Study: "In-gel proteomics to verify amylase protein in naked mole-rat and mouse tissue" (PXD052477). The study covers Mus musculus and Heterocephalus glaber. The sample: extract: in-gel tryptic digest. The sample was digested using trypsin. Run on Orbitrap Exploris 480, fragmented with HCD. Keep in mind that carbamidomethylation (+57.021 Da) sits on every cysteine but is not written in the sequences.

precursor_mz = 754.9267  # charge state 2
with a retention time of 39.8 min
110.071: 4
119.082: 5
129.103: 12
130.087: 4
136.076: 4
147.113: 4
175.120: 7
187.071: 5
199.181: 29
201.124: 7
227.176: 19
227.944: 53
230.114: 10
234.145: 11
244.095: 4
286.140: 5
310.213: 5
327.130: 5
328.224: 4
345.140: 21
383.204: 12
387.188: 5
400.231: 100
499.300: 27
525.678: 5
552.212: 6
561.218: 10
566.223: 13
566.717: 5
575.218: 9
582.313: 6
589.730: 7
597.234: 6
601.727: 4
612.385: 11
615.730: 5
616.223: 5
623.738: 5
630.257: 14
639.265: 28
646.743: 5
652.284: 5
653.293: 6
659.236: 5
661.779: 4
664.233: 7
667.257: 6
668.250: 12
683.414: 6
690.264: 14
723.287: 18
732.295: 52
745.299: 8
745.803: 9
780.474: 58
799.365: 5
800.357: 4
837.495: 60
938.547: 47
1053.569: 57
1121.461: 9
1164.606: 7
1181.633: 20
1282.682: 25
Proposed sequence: LLTQDTGPALVPGAR (0.99)
Mods: none; Formula: C66H113N19O21; Precursor mass error: +2.0 ppm; Backbone bonds with an ion: 10 of 14; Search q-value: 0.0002; From protein: Iron-sulfur cluster assembly factor IBA57, mitochondrial (Iba57, A0AAX6QI66); Position in protein: 199-213; Observed mass: 1507.839 Da; Order not fixed by the main ion series: P8-A9, P12-A14
Fragment matches:
110.071: 4 ?
119.082: 5 ?
129.103: 12 ?
130.087: 4 ?
136.076: 4 ?
147.113: 4 ?
175.120: 7 y1
187.071: 5 ?
199.181: 29 a2
201.124: 7 ?
227.176: 19 b2
227.944: 53 ?
230.114: 10 int(TQ)
234.145: 11 ?
244.095: 4 int(QD)
286.140: 5 ?
310.213: 5 b3-H2O
327.130: 5 int(TQD-H2O)
328.224: 4 b3
345.140: 21 int(TQD)
383.204: 12 y4-NH3
387.188: 5 ?
400.231: 100 y4
499.300: 27 y5
525.678: 5 ?
552.212: 6 ?
561.218: 10 ?
566.223: 13 ?
566.717: 5 ?
575.218: 9 ?
582.313: 6 y12-H2O^2
589.730: 7 ?
597.234: 6 ?
601.727: 4 ?
612.385: 11 y6
615.730: 5 ?
616.223: 5 ?
623.738: 5 ?
630.257: 14 ?
639.265: 28 ?
646.743: 5 ?
652.284: 5 ?
653.293: 6 ?
659.236: 5 ?
661.779: 4 ?
664.233: 7 ?
667.257: 6 ?
668.250: 12 ?
683.414: 6 ?
690.264: 14 ?
723.287: 18 ?
732.295: 52 ?
745.299: 8 ?
745.803: 9 ?
780.474: 58 y8
799.365: 5 ?
800.357: 4 ?
837.495: 60 y9
938.547: 47 y10
1053.569: 57 y11
1121.461: 9 ?
1164.606: 7 y12-NH3
1181.633: 20 y12
1282.682: 25 y13